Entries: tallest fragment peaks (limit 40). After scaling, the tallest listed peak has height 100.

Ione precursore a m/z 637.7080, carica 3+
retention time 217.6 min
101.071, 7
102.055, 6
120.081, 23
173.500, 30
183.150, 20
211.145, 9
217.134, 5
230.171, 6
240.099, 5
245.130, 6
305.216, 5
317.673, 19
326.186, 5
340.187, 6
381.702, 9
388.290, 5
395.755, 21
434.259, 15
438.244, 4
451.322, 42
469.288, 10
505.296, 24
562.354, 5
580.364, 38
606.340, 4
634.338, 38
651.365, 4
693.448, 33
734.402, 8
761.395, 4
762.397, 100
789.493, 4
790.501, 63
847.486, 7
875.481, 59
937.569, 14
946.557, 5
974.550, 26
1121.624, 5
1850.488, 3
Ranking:
* (+304.21)-EAEQLVFPLEK(+304.21): 99%
Formula: C76[13C]14H145N15[15N]4O25
Matched intensity: 86%
Bond coverage: 10 of 10
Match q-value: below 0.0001
Organism: Mus musculus
Order taken from the database: none
Assignments:
y1 +K(+304.21) 451.322
y2 +E 580.364
y3 +L 693.448
y4 +P 790.501
y4^2 395.755
y5 +F 937.569
y5^2 469.288
b1 +(+304.21)-E 434.259
b2 +A 505.296
b3 +E 634.338
b4 +Q 762.397
b5 +L 875.481
b6 +V 974.550
b7 +F 1121.624
y2-H2O 562.354
a3 606.340
a4 734.402
a5 847.486
a6 946.557
int PL-CO 183.150
int PL 211.145
int FP-CO 217.134
int FP 245.130
int PLE 340.187
Q immonium 101.071
E immonium 102.055
F immonium 120.081
intact tag 305.216

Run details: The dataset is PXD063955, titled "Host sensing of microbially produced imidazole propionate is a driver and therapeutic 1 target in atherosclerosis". The sample originates from Mus musculus. Digestion enzyme: trypsin. Acquisition: HCD on Orbitrap Fusion.